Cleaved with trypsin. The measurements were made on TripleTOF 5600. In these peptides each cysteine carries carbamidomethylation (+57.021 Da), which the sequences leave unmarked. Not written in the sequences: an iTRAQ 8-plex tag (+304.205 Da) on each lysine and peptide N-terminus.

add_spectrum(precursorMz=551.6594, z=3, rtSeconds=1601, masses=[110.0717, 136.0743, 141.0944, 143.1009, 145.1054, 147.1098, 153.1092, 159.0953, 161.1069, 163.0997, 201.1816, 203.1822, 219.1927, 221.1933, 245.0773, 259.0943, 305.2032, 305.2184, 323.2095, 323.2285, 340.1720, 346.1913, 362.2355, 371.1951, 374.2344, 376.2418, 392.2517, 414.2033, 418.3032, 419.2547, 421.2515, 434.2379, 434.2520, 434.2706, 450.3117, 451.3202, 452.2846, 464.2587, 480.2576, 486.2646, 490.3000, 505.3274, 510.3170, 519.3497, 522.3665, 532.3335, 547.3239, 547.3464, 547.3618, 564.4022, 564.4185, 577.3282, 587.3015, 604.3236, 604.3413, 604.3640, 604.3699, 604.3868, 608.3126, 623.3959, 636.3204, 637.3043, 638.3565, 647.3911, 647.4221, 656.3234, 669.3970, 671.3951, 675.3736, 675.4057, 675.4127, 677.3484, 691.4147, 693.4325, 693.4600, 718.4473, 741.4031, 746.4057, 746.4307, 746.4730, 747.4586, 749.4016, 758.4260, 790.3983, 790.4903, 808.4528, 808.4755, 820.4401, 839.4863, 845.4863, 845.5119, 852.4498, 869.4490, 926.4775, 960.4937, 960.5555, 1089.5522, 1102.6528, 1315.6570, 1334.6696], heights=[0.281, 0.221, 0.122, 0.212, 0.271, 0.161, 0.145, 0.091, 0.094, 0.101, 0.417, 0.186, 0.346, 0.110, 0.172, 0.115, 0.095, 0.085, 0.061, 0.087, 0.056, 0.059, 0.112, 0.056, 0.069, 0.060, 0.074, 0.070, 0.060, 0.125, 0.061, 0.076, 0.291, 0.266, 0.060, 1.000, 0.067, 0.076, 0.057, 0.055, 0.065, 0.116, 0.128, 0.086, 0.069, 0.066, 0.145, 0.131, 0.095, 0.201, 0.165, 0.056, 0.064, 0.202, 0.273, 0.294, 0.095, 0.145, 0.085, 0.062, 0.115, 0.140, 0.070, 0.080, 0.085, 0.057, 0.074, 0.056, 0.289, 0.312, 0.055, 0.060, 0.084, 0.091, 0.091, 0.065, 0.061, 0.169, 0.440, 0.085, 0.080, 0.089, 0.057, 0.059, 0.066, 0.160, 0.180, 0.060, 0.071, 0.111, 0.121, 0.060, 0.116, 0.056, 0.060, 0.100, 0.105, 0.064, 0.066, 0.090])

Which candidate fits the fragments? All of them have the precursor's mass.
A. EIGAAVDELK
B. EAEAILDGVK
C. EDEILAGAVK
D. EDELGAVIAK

Select A (EIGAAVDELK). Per candidate, the matched b and y ions number 11 for A, 3 for B, 2 for C and 2 for D.

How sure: 99%
Assigned peaks:
b1	434.2520
y1	451.3202
a2	519.3497
b2	547.3464
y2	564.4022
b3	604.3640
b4	675.4057
y3	693.4325
a5	718.4473
b5	746.4307
y4	808.4755
b6	845.5119
y6-H2O	960.5555
b8	1089.5522